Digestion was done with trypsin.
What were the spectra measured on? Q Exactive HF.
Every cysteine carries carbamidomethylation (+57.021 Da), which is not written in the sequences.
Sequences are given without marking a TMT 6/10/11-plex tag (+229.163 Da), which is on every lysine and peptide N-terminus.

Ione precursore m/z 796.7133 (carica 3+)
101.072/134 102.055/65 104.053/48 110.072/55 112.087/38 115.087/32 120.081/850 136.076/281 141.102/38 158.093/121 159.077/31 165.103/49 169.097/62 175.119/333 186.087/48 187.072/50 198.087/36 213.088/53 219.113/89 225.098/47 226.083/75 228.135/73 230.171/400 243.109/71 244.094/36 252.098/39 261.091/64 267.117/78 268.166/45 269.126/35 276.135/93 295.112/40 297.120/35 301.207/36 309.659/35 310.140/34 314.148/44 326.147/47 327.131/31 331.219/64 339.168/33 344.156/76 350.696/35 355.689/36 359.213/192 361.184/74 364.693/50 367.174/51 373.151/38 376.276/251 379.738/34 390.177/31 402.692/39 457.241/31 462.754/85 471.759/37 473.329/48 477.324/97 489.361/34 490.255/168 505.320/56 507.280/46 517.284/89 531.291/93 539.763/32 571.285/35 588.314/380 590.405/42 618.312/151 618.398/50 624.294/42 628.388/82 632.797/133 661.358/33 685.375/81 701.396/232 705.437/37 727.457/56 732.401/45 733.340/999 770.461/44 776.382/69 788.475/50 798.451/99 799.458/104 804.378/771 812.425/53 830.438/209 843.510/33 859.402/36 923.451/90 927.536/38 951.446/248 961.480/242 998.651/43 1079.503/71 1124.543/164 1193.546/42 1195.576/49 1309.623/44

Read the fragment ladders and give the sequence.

The precursor's neutral mass is 2387.118 Da, given m/z 796.7133 and charge 3+.

Beginning at water plus a proton (19.018), read the y ions from the C-terminus:
y1 175.119: +156.101 = R
y ion 361.184: +186.065 = a gap that fits W, or A + D, or E + G (order open)
y ion 531.291: +170.107 = a gap that fits A + V, or G + L/I (order open)
y ion 588.314: +57.023 = G
y ion 701.396: +113.082 = L/I
y ion 830.438: +129.042 = E
y ion 961.480: +131.042 = M
y ion 1124.543: +163.063 = Y
y ion 1195.576: +71.033 = A
y ion 1309.623: +114.047 = N
Delta mass, final y ion to intact peptide (MH+): 1078.50 = a gap, not read here

b ions: N-terminus first, starting mass one proton (1.007):
b1 359.213: +358.206 = E with the terminal +229.16
b2 490.255: +131.042 = M
b3 618.312: +128.057 = Q
b4 733.340: +115.028 = D
b5 804.378: +71.038 = A
b6 951.446: +147.068 = F
b7 1079.503: +128.057 = Q
b8 1193.546: +114.043 = N

What the steps support is EMQDAFQNAYMELG<gap 170.107><gap 186.065>R; they leave the rest open. L stands for leucine or isoleucine, which have the same mass.

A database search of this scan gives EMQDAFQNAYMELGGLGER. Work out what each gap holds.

GL accounts for the 170.107 gap (calc. 170.106).
GE accounts for the 186.065 gap (calc. 186.064).
The peptide's calculated mass is 2387.109 Da.

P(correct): 0.99
Annotation: 101.072: imm(Q); 102.055: imm(E); 104.053: imm(M); 112.087: imm(R-NH3); 120.081: imm(F); 136.076: imm(Y); 158.093: y1-NH3; 159.077: internal DA-CO; 175.119: y1; 186.087: internal NA; 187.072: internal DA; 219.113: internal AF; 228.135: internal LGG; 230.171: whole tag; 243.109: internal QN; 244.094: internal QD; 261.091: internal ME; 267.117: internal YM-CO; 276.135: internal FQ; 295.112: internal YM; 314.148: internal QNA; 331.219: a1; 344.156: y3-NH3; 359.213: b1; 361.184: y3; 390.177: internal FQN; 457.241: y4-NH3; 490.255: b2; 531.291: y5; 571.285: y6-NH3; 588.314: y6; 618.312: b3; 701.396: y7; 733.340: b4; 776.382: a5; 804.378: b5; 812.425: y8-H2O; 830.438: y8; 923.451: a6; 951.446: b6; 961.480: y9; 1079.503: b7; 1124.543: y10; 1193.546: b8; 1195.576: y11; 1309.623: y12
Probably co-isolated: ASEAPLPPDSLNIM[Oxidation]DITK, 3+, precursor 796.11. Ions: 376.276: y1; 477.324: y2; 517.284: b3; 590.405: y3; 685.375: b5; 705.437: y4